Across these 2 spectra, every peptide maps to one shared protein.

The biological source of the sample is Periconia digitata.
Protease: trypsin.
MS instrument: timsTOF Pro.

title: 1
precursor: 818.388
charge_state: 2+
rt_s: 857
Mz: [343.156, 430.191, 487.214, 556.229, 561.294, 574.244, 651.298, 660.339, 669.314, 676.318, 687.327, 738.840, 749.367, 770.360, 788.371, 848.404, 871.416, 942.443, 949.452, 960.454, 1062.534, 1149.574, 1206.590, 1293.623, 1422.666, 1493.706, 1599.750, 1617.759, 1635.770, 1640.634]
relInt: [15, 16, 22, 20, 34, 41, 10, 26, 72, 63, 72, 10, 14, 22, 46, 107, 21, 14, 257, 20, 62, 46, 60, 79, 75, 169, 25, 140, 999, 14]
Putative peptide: AAAESGSITTADGTVER
Estimated probability: 99%
Other contenders: none
Fragment matches:
precursor	1635.770
y9	949.452
y15	1493.706
y8	848.404
y13	1293.623
y14	1422.666
b8	687.327
b8-H2O	669.314
y6	676.318
y10	1062.534
y12	1206.590
b9	788.371
y11	1149.574
b7	574.244
y5	561.294
b6	487.214
b9-H2O	770.360
b10-H2O	871.416
b7-H2O	556.229
b11	960.454
b5	430.191
b4	343.156
b11-H2O	942.443
y15-NH3++	738.840

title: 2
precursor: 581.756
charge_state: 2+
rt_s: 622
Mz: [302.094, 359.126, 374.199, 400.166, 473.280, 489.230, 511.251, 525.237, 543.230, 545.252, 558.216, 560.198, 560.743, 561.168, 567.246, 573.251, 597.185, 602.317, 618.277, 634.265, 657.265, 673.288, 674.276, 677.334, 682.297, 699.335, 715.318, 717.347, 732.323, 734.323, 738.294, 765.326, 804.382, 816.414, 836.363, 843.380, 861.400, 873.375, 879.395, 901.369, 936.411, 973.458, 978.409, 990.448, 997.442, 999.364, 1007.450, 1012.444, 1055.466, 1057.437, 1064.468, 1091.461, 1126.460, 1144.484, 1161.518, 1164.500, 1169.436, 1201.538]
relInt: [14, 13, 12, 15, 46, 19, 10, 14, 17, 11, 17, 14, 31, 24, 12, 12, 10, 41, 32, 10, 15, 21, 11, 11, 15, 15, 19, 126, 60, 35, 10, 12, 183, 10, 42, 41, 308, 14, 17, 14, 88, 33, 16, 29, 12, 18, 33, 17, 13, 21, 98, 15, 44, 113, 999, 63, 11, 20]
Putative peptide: DGEGSDENALR
Estimated probability: 90%
Other contenders: none
Fragment matches:
y8	861.400
y7	804.382
y6	717.347
y4	473.280
y8-H2O	843.380
y5	602.317
y9	990.448
b6	561.168
y6-H2O	699.335
b3	302.094
b4	359.126

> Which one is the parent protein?
Kinase (PDIGIT_LOCUS1936, A0A9W4XHN9).

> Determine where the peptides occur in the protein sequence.
AAAESGSITTADGTVER (77-93), DGEGSDENALR (309-319).

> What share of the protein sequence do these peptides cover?
A total of 28 of 346 residues (8%).